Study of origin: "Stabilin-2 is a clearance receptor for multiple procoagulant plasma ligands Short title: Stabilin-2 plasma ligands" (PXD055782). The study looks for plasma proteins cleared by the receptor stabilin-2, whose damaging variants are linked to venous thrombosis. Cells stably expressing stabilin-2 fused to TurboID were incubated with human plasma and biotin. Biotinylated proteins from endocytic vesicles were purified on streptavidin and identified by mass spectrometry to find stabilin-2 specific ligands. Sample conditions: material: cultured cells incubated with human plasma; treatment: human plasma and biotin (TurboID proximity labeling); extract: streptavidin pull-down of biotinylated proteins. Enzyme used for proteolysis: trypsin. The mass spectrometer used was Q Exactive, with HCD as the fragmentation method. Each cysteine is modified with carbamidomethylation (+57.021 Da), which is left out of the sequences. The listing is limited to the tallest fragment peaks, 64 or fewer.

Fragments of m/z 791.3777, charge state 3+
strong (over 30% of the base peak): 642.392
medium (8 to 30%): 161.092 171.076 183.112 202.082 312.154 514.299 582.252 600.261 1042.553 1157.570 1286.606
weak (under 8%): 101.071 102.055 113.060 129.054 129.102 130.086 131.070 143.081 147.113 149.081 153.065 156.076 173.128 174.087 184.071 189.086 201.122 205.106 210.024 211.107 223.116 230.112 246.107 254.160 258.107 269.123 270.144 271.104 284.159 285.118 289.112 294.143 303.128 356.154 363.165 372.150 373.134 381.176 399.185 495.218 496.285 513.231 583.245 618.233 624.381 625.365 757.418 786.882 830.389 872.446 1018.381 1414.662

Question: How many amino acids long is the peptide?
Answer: The peptide is 22 residues long.

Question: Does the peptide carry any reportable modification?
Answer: Yes. Present: cyclisation to pyroglutamate on the N-terminus.

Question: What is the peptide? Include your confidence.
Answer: [Gln->pyro-Glu]-QVTSNSLSGTQEDGLDDPRLEK, firm

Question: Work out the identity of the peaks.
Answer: 101.07 (imm(Q)) | 102.06 (imm(E)) | 129.10 (y1-H2O) | 130.09 (y1-NH3) | 147.11 (y1) | 161.09 (TS-CO internal) | 171.08 (TS-H2O internal) | 173.13 (VT-CO internal) | 174.09 (SN-CO internal) | 183.11 (a2) | 184.07 (SN-H2O internal) | 189.09 (TS internal) | 201.12 (VT internal) | 202.08 (SN internal) | 211.11 (b2) | 230.11 (TQ internal) | 246.11 (SGT internal) | 254.16 (PR internal) | 258.11 (QE internal) | 271.10 (SNS-H2O internal) | 284.16 (a3) | 285.12 (TSN-H2O internal) | 289.11 (SNS internal) | 294.14 (b3-H2O) | 303.13 (TSN internal) | 312.15 (b3) | 373.13 (QED internal) | 381.18 (b4-H2O) | 399.19 (b4) | 495.22 (b5-H2O) | 496.29 (PRLE internal) | 513.23 (b5) | 582.25 (b6-H2O) | 583.25 (b6-NH3) | 600.26 (b6) | 624.38 (y5-H2O) | 625.37 (y5-NH3) | 642.39 (y5) | 757.42 (y6) | 786.88 (y14++) | 830.39 (y15++) | 872.45 (y7) | 1042.55 (y9) | 1157.57 (y10) | 1286.61 (y11) | 1414.66 (y12)

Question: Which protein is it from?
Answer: Alpha-2-macroglobulin receptor-associated protein (LRPAP1, P30533), residues 132 to 153.